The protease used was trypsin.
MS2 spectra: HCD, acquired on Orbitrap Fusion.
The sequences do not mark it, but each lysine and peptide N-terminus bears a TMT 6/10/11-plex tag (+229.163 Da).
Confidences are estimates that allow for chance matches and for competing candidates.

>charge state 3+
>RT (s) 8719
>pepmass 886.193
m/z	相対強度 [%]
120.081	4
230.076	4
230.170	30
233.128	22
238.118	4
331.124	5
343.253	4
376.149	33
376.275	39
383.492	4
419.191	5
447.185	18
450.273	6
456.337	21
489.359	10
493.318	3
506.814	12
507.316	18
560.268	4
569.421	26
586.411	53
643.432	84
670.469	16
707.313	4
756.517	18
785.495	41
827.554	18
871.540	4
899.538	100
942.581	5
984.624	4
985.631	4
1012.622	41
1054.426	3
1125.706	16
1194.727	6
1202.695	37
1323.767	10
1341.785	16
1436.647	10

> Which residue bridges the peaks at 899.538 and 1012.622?
The residue matching the gap of 113.084 is leucine or isoleucine (L/I), residue mass 113.084.

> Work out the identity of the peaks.
m/z 230.08: DN internal
m/z 230.17: cleaved tag
m/z 331.12: TDN internal
m/z 343.25: b1
m/z 376.15: PYD internal
m/z 376.28: y1
m/z 447.19: PYDA internal
m/z 456.34: b2
m/z 489.36: y2
m/z 560.27: PYDAL internal
m/z 569.42: b3
m/z 586.41: y3
m/z 643.43: y4
m/z 670.47: b4
m/z 756.52: y5
m/z 785.50: b5
m/z 827.55: y6
m/z 871.54: a6
m/z 899.54: b6
m/z 942.58: y7
m/z 984.62: a7
m/z 1012.62: b7
m/z 1125.71: b8
m/z 1194.73: b9-H2O
m/z 1202.70: y9
m/z 1323.77: b10-H2O
m/z 1341.79: b10

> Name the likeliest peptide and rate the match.
LLLTDNILSEIPYDALGPLK, near certain